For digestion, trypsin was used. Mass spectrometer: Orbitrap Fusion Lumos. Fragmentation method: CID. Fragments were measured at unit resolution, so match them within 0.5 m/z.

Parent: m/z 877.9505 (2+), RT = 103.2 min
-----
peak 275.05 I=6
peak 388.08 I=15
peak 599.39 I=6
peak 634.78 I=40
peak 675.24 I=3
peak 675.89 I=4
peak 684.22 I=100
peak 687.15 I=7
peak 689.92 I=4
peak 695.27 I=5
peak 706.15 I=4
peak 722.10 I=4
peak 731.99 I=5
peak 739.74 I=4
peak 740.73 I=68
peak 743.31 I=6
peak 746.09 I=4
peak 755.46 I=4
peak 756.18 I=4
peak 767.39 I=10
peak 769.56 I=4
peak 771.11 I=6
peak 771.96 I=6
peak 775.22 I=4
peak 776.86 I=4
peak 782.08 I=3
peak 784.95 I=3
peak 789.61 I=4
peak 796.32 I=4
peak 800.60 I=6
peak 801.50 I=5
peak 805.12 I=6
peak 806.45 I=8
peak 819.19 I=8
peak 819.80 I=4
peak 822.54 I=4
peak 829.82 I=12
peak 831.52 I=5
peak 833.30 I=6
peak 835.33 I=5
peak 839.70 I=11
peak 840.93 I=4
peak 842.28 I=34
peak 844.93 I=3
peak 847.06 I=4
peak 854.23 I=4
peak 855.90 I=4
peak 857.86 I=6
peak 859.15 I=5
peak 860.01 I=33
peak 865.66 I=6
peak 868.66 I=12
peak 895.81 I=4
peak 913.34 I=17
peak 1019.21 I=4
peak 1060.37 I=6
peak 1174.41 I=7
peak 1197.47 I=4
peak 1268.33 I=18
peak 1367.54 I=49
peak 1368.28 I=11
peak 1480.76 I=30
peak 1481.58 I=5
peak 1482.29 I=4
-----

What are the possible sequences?
[TMTpro]-EFNFPEEAVLQQ
Match confidence: 99%

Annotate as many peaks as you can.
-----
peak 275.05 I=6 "y2"
peak 388.08 I=15 "y3"
peak 599.39 I=6 "?"
peak 634.78 I=40 "?"
peak 675.24 I=3 "?"
peak 675.89 I=4 "?"
peak 684.22 I=100 "?"
peak 687.15 I=7 "y6"
peak 689.92 I=4 "?"
peak 695.27 I=5 "b3"
peak 706.15 I=4 "?"
peak 722.10 I=4 "?"
peak 731.99 I=5 "?"
peak 739.74 I=4 "?"
peak 740.73 I=68 "?"
peak 743.31 I=6 "?"
peak 746.09 I=4 "?"
peak 755.46 I=4 "?"
peak 756.18 I=4 "?"
peak 767.39 I=10 "?"
peak 769.56 I=4 "?"
peak 771.11 I=6 "?"
peak 771.96 I=6 "?"
peak 775.22 I=4 "?"
peak 776.86 I=4 "?"
peak 782.08 I=3 "?"
peak 784.95 I=3 "?"
peak 789.61 I=4 "?"
peak 796.32 I=4 "?"
peak 800.60 I=6 "?"
peak 801.50 I=5 "?"
peak 805.12 I=6 "?"
peak 806.45 I=8 "?"
peak 819.19 I=8 "?"
peak 819.80 I=4 "?"
peak 822.54 I=4 "?"
peak 829.82 I=12 "?"
peak 831.52 I=5 "?"
peak 833.30 I=6 "?"
peak 835.33 I=5 "?"
peak 839.70 I=11 "?"
peak 840.93 I=4 "?"
peak 842.28 I=34 "b4"
peak 844.93 I=3 "?"
peak 847.06 I=4 "?"
peak 854.23 I=4 "?"
peak 855.90 I=4 "?"
peak 857.86 I=6 "?"
peak 859.15 I=5 "?"
peak 860.01 I=33 "?"
peak 865.66 I=6 "?"
peak 868.66 I=12 "precursor-H2O++"
peak 895.81 I=4 "?"
peak 913.34 I=17 "y8"
peak 1019.21 I=4 "?"
peak 1060.37 I=6 "y9"
peak 1174.41 I=7 "y10"
peak 1197.47 I=4 "b7"
peak 1268.33 I=18 "b8"
peak 1367.54 I=49 "b9"
peak 1368.28 I=11 "?"
peak 1480.76 I=30 "b10"
peak 1481.58 I=5 "b10 isotope"
peak 1482.29 I=4 "?"
-----